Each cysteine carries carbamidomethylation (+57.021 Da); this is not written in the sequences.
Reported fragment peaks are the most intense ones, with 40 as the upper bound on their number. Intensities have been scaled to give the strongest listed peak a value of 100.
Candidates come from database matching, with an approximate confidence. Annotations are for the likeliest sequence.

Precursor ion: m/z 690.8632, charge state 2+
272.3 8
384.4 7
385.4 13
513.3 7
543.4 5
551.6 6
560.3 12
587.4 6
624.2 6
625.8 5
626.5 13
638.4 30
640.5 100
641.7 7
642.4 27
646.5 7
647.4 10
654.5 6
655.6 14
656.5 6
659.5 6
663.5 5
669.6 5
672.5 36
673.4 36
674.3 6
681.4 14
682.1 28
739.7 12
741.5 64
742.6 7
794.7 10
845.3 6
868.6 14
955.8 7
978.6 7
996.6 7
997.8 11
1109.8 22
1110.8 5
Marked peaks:
| m/z | ion |
|---|---|
| 638.4 | y5 |
| 739.7 | y6 +T |
| 868.6 | y7 +E |
| 655.6 | y12++ |
| 513.3 | b6 |
| 642.4 | b7 +E |
| 646.5 | y12-H2O++ |
| 385.4 | y3 or b4 |
| 682.1 | precursor-H2O++ |
Sequence: AEPSGAETRPPIR 0.95
Modified residues: none; Monoisotopic mass: 1379.7157 Da; Error: -2.8 ppm; Matched intensity: 25%; Cleavages seen: 4 of 12; Measured neutral mass: 1379.712 Da

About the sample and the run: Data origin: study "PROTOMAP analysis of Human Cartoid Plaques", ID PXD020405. Biological source: Homo sapiens. Protease for the digest: trypsin. These are CID spectra. Low-resolution MS/MS; allow 0.5 m/z on fragment masses.